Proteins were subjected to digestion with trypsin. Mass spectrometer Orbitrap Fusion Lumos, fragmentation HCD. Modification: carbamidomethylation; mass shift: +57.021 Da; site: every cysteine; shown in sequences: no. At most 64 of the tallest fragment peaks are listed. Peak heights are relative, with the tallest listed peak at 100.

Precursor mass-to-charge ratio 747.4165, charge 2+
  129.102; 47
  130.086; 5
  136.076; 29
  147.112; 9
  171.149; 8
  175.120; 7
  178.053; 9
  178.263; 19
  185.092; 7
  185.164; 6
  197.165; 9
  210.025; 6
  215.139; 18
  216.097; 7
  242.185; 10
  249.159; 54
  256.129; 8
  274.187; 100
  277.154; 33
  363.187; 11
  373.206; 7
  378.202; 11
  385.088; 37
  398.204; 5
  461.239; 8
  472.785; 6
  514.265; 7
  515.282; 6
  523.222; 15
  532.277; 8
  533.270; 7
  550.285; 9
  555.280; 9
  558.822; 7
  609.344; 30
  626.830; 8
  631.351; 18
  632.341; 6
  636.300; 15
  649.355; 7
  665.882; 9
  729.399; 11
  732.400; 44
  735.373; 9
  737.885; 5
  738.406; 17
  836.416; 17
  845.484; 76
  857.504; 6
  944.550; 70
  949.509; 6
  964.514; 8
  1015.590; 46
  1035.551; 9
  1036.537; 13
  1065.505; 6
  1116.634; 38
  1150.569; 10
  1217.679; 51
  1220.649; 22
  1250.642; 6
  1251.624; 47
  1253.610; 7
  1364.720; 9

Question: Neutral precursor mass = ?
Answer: 1492.818 Da. Working: subtract the proton mass 1.00728 from the m/z, then multiply by 2.

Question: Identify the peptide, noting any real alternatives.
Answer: YLTTAVITNKDVR - secure, 99%

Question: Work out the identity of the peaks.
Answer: 274.187 [y2], 845.484 [y7], 944.550 [y8], 249.159 [a2], 1217.679 [y11], 1015.590 [y9], 732.400 [y6], 1116.634 [y10], 277.154 [b2], 609.344 [y11++], 136.076 [immonium Y], 1220.649 [b11], 631.351 [y5], 215.139 [int LT], 738.406 [precursor-H2O++], 378.202 [b3], 550.285 [b5], 665.882 [y12++], 532.277 [b5-H2O], 461.239 [b4-H2O], 216.097 [int TN], 558.822 [y10++], 373.206 [int TTAV], 649.355 [b6], 175.120 [y1], 472.785 [y8++]

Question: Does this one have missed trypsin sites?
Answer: n = 1; after K10.

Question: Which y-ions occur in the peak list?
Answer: y1, y2, y5, y6, y7, y8, y9, y10, y11 and y12.

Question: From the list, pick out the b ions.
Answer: b2, b3, b5, b6 and b11.